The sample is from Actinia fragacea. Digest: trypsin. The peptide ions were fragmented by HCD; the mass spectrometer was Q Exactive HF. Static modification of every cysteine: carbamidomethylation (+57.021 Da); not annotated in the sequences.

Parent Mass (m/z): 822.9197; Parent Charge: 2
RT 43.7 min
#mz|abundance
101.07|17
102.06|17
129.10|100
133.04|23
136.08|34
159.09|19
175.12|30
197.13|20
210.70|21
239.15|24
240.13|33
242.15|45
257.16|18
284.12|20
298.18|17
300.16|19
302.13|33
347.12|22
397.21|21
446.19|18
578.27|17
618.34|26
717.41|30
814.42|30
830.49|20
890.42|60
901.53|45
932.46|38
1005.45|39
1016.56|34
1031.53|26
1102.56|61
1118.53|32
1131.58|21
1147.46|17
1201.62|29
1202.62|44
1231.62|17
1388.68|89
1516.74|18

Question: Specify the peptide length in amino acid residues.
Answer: It contains 15 residues.

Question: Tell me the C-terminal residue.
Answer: That is arginine (R).

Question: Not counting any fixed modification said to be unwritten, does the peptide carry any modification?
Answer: No, none.

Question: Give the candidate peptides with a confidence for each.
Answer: KQGEADDALVQIAMR (probable, 90%)

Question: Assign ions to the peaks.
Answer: 101.07 = imm(Q), 102.06 = imm(E), 175.12 = y_1, 239.15 = b_2-H2O, 240.13 = b_2-NH3, 257.16 = b_2, 300.16 = internal-DAL, 618.34 = y_5, 717.41 = y_6, 814.42 = precursor-NH3 2+, 830.49 = y_7, 901.53 = y_8, 1016.56 = y_9, 1131.58 = y_10, 1202.62 = y_11, 1388.68 = y_13, 1516.74 = y_14
Looks chimeric with: SGSDVVAVNEFQAAPR, charge 2, m/z 823.91; its peaks: 347.12 = b_4, 446.19 = b_5, 932.46 = y_8, 1031.53 = y_9, 1102.56 = y_10